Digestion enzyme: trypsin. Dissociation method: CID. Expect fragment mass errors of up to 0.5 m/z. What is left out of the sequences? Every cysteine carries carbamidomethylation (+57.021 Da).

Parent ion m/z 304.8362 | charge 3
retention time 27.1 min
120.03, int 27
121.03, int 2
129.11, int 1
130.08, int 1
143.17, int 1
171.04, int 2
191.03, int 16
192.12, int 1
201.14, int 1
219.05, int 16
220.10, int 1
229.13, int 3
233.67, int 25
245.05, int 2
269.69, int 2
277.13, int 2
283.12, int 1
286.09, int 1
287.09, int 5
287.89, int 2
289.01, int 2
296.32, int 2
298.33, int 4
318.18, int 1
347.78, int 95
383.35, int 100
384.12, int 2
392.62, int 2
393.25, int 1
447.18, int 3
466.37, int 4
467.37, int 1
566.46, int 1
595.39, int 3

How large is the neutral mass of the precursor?
911.487 Da [(m/z − 1.00728) × 3].

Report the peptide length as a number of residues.
A total of 7 residues.

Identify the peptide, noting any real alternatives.
FAVEYRK - near certain, 99%

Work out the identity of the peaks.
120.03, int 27 [F immonium]
121.03, int 2 [?]
129.11, int 1 [?]
130.08, int 1 [?]
143.17, int 1 [?]
171.04, int 2 [?]
191.03, int 16 [a(2)]
192.12, int 1 [?]
201.14, int 1 [?]
219.05, int 16 [b(2)]
220.10, int 1 [?]
229.13, int 3 [?]
233.67, int 25 [y(3) 2+]
245.05, int 2 [?]
269.69, int 2 [?]
277.13, int 2 [?]
283.12, int 1 [?]
286.09, int 1 [?]
287.09, int 5 [?]
287.89, int 2 [?]
289.01, int 2 [?]
296.32, int 2 [?]
298.33, int 4 [y(4) 2+]
318.18, int 1 [?]
347.78, int 95 [y(5) 2+]
383.35, int 100 [y(6) 2+]
384.12, int 2 [?]
392.62, int 2 [?]
393.25, int 1 [?]
447.18, int 3 [b(4)]
466.37, int 4 [y(3)]
467.37, int 1 [y(3) M+1]
566.46, int 1 [?]
595.39, int 3 [y(4)]

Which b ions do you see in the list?
b2 and b4.

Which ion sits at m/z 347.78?
Identity of m/z 347.78: y(5) 2+ - the last 5 residues (VEYRK), charge 2+.

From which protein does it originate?
2-oxoglutarate dehydrogenase E1 component (odhA, P23129), residues 441 to 447.

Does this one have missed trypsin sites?
1 altogether: after R6.